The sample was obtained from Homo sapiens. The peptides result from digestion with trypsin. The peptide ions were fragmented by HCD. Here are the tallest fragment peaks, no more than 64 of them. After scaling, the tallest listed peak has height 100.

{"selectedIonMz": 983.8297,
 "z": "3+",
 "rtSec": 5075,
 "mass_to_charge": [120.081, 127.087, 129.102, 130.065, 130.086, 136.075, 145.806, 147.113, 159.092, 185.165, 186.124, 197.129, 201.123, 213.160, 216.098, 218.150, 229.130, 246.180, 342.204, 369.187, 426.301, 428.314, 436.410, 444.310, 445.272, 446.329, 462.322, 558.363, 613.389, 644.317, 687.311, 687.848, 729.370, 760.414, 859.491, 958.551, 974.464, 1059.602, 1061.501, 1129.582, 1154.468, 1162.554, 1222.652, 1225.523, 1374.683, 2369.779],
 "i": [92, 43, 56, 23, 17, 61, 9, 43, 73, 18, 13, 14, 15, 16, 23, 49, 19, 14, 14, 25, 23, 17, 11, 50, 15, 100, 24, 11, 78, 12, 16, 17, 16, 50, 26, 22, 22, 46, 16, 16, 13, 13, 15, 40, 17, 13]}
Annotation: 120.081 F immonium, 136.075 Y immonium, 129.102 y1-H2O, 760.414 y7, 218.150 y2, 1059.602 y10, 147.113 y1, 859.491 y8, 958.551 y9, 229.130 b2, 130.086 y1-NH3, 201.123 y2-NH3, 1222.652 y11, 445.272 y4, 644.317 internal PVYHF, 558.363 y5
Peptide: [Carbamyl]-GKPVYHFFGTSTFSQYTVVSDINLAK
Est. probability: 90%
Close rivals: nothing close
Modified residues: carbamylation on the N-terminus; Calculated mass: 2948.4709 Da; Precursor mass error: -1.2 ppm; Share of listed intensity explained: 41%; Protein: All-trans-retinol dehydrogenase [NAD(+)] ADH4 (ADH4, P08319); Protein positions: 140-165; Species: Homo sapiens; Measured neutral mass: 2948.467 Da; Order not shown by the fragments: G1-K2, P3-Q15, S20-D21, N23-L24